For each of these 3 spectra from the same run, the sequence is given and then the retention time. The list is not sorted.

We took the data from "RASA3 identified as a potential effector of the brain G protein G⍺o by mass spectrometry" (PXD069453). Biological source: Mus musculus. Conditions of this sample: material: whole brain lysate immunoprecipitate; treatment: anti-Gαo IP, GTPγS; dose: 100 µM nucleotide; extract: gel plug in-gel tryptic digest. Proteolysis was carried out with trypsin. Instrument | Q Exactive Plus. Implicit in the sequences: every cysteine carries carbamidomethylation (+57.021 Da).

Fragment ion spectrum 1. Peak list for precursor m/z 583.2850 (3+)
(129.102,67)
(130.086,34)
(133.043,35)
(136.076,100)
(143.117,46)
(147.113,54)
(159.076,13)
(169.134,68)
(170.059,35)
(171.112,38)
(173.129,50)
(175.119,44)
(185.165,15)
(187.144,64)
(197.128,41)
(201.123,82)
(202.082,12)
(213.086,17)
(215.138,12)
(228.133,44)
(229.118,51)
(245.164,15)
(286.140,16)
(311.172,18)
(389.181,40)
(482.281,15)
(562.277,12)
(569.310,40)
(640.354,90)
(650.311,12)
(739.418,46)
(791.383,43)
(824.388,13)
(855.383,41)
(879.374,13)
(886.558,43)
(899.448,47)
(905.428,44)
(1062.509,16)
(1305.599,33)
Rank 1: VETIGDAYCVASGLHR
Certainty: confident
Explained peaks:
- 133.043: immonium C(cam)
- 136.076: immonium Y
- 175.119: y1
- 201.123: a2
- 229.118: b2
- 286.140: internal IGD
- 482.281: y4
- 569.310: y5
- 640.354: y6
- 739.418: y7
- 899.448: y8
- 1062.509: y9
- 1305.599: y12
RT (min): 99.2

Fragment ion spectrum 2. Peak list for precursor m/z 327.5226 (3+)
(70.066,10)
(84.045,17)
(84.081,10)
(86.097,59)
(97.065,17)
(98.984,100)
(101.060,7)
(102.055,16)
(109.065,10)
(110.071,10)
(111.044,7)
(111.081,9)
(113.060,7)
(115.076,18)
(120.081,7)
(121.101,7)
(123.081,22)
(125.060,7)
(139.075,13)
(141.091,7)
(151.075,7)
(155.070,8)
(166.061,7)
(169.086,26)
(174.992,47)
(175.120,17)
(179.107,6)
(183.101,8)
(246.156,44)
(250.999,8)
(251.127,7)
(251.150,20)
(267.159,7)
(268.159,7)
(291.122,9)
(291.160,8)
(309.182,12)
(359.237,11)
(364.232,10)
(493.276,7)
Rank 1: IHLEELAR
Certainty: confident
Explained peaks:
- 84.045: immonium E-H2O
- 86.097: immonium L/I
- 102.055: immonium E
- 110.071: immonium H
- 175.120: y1
- 246.156: y2
- 251.150: b2
- 359.237: y3
- 364.232: b3
- 493.276: b4
RT (min): 69.3

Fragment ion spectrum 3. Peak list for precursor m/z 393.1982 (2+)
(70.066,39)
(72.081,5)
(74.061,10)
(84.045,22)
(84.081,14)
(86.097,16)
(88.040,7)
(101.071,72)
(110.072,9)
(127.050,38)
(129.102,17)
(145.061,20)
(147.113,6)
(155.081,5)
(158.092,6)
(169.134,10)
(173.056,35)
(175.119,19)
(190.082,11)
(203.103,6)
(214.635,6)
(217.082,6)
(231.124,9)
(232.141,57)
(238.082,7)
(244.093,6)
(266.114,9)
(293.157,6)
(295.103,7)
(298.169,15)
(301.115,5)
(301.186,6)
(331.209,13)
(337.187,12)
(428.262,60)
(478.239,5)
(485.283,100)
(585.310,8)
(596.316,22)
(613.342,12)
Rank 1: GDQGPVGR
Certainty: confident
Explained peaks:
- 70.066: immonium P
- 72.081: immonium V
- 84.045: immonium Q-NH3
- 88.040: immonium D
- 101.071: immonium Q
- 145.061: a2
- 155.081: internal GP
- 158.092: y1-NH3
- 173.056: b2
- 175.119: y1
- 214.635: y4 2+
- 232.141: y2
- 244.093: internal DQ
- 301.115: b3
- 331.209: y3
- 428.262: y4
- 485.283: y5
- 596.316: y6-NH3
- 613.342: y6
RT (min): 22.9